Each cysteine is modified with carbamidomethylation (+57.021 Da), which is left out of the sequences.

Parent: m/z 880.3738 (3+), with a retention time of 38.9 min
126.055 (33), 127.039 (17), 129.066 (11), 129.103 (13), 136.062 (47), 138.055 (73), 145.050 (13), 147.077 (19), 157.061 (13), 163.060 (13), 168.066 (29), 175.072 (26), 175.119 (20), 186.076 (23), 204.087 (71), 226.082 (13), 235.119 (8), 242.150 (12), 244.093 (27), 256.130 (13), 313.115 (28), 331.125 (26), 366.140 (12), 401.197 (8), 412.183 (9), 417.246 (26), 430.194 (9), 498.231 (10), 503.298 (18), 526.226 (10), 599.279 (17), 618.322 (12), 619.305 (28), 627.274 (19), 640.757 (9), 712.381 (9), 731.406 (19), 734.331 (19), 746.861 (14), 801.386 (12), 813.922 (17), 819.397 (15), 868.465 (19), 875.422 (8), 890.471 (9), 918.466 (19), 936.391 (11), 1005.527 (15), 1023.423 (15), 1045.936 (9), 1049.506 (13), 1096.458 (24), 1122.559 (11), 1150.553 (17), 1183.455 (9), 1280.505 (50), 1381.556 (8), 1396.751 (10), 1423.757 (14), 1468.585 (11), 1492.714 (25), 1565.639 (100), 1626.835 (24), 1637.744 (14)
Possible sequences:
- SSSSVTTSEAHPSTPCSSDDSDLER (99%)
Elemental formula: C102H163N31O49S
Error: +2.2 ppm
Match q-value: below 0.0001
Protein: Vasodilator-stimulated phosphoprotein (Vasp, P70460)
Species: Mus musculus
Order taken from the database: S3-V5, T7-H11, S18-D19, S21-D22, L23-E24
What each peak is: 175.119 is y1, 417.246 is y3, 619.305 is y5, 734.331 is y6, 936.391 is y8, 1023.423 is y9, 1183.455 is y10, 1280.505 is y11, 640.757 is y11(2+), 1381.556 is y12, 1468.585 is y13, 1565.639 is y14, 1045.936 is y19(2+), 1096.458 is y20(2+), 175.072 is b2, 157.061 is b2-H2O, 244.093 is b3-H2O, 331.125 is b4-H2O, 430.194 is b5-H2O, 147.077 is a2

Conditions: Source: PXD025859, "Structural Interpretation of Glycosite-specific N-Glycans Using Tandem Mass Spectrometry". Recorded for this sample: organism: Mus musculus; material: brain; treatment: untreated; extract: MAX glycopeptide enrichment. Enzyme used for proteolysis: trypsin. MS2 spectra: HCD, acquired on Orbitrap Fusion Lumos.